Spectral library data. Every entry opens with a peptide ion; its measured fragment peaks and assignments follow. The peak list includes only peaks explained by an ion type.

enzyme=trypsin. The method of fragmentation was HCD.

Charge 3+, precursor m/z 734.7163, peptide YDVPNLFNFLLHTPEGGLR
171.11, 35 "internal GL"
175.12, 16 "y1+"
212.10, 47 "internal PN"
228.13, 11 "internal NL"
251.10, 23 "a2+"
279.10, 100 "b2+"
325.19, 11 "internal PNL"
402.24, 14 "y4+"
409.19, 13 "internal FNF"
628.34, 94 "y6+"
729.39, 66 "y7+"
864.47, 14 "y15++"
866.45, 98 "y8+"
903.99, 16 "y16-H2O++"
913.00, 50 "y16++"
979.53, 46 "y9+"
1092.61, 15 "y10+"
Probability correct: 99%

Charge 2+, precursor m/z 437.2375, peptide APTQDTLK
141.10, 26 "a2+"
147.11, 26 "y1+"
169.10, 13 "b2+"
171.11, 10 "internal PT-CO"
189.09, 2 "internal DT-CO"
199.11, 10 "internal PT"
217.08, 2 "internal DT"
230.11, 3 "internal TQ"
244.09, 1 "internal QD"
252.13, 2 "b3-H2O+"
260.20, 3 "y2+"
327.13, 2 "internal TQD-H2O"
327.16, 3 "internal PTQ"
344.19, 1 "y6-H2O++"
345.14, 9 "internal TQD"
361.24, 17 "y3+"
392.71, 2 "y7-H2O++"
401.72, 84 "y7++"
442.19, 14 "internal PTQD"
446.19, 7 "internal TQDT"
459.24, 2 "y4-NH3+"
476.27, 15 "y4+"
543.24, 3 "internal PTQDT"
586.32, 3 "y5-H2O+"
587.30, 13 "y5-NH3+"
604.33, 24 "y5+"
687.37, 8 "y6-H2O+"
705.38, 100 "y6+"
802.43, 17 "y7+"
Probability correct: 99%

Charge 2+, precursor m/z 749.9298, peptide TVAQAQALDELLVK
147.11, 18 "y1+"
172.11, 3 "internal AQ-CO"
173.13, 100 "a2+"
200.10, 58 "internal AQ"
201.12, 74 "b2+"
246.18, 13 "y2+"
254.15, 10 "b3-H2O+"
271.14, 20 "internal AQA"
272.16, 19 "b3+"
299.17, 4 "internal VAQ"
358.16, 12 "internal LDE"
359.27, 12 "y3+"
400.22, 8 "b4+"
429.20, 4 "internal ALDE"
453.25, 13 "b5-H2O+"
454.23, 4 "b5-NH3+"
471.25, 21 "internal LDEL"
472.35, 16 "y4+"
601.39, 19 "y5+"
605.35, 12 "y11-H2O++"
641.36, 7 "y12-NH3++"
653.32, 10 "b7-NH3+"
670.35, 10 "b7+"
716.42, 27 "y6+"
829.50, 26 "y7+"
900.54, 49 "y8+"
1010.58, 3 "y9-H2O+"
1011.57, 22 "y9-NH3+"
1027.50, 5 "b10+"
1028.60, 31 "y9+"
1099.63, 64 "y10+"
1210.67, 11 "y11-NH3+"
1227.69, 11 "y11+"
1298.73, 29 "y12+"
Probability correct: 99%

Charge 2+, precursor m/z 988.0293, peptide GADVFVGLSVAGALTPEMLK
147.11, 4 "y1+"
187.11, 7 "internal SV"
215.10, 4 "internal DV"
219.15, 8 "internal VF-CO"
227.10, 7 "internal PE"
244.09, 29 "b3+"
247.14, 15 "internal VF"
258.14, 2 "internal GLS"
260.20, 5 "y2+"
286.14, 4 "internal ADV"
304.17, 6 "internal FVG"
315.17, 19 "a4+"
343.16, 27 "b4+"
343.20, 3 "internal GALT"
346.21, 3 "internal VFV"
358.14, 14 "internal PEM"
362.17, 6 "internal DVF"
391.24, 11 "y3+"
462.23, 14 "a5+"
471.23, 9 "internal PEML"
472.22, 11 "b5-H2O+"
490.23, 29 "b5+"
561.30, 7 "a6+"
589.30, 14 "b6+"
617.33, 100 "y5+"
628.31, 4 "b7-H2O+"
646.32, 6 "b7+"
700.37, 6 "y6-H2O+"
718.38, 35 "y6+"
731.41, 3 "a8+"
741.40, 5 "b8-H2O+"
759.40, 7 "b8+"
828.43, 4 "b9-H2O+"
831.47, 17 "y7+"
846.44, 4 "b9+"
902.50, 12 "y8+"
959.52, 50 "y9+"
1016.55, 2 "b11+"
1030.56, 55 "y10+"
1129.63, 24 "y11+"
1198.64, 2 "y12-H2O+"
1216.66, 49 "y12+"
1329.75, 11 "y13+"
1368.76, 2 "y14-H2O+"
1369.75, 4 "y14-NH3+"
1386.77, 58 "y14+"
1485.83, 20 "y15+"
1632.91, 10 "y16+"
Probability correct: 99%

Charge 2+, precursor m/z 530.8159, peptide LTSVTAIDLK
147.11, 28 "y1+"
187.14, 65 "a2+"
197.13, 28 "b2-H2O+"
215.14, 38 "b2+"
260.20, 41 "y2+"
270.14, 15 "internal TSV-H2O"
284.16, 24 "b3-H2O+"
288.16, 7 "internal TSV"
300.16, 7 "internal AID"
359.19, 12 "internal SVTA"
375.22, 32 "y3+"
401.20, 30 "internal TAID"
414.75, 5 "y8-H2O++"
488.31, 20 "y4+"
559.35, 23 "y5+"
660.39, 65 "y6+"
759.46, 20 "y7+"
846.49, 100 "y8+"
947.54, 30 "y9+"
Probability correct: 99%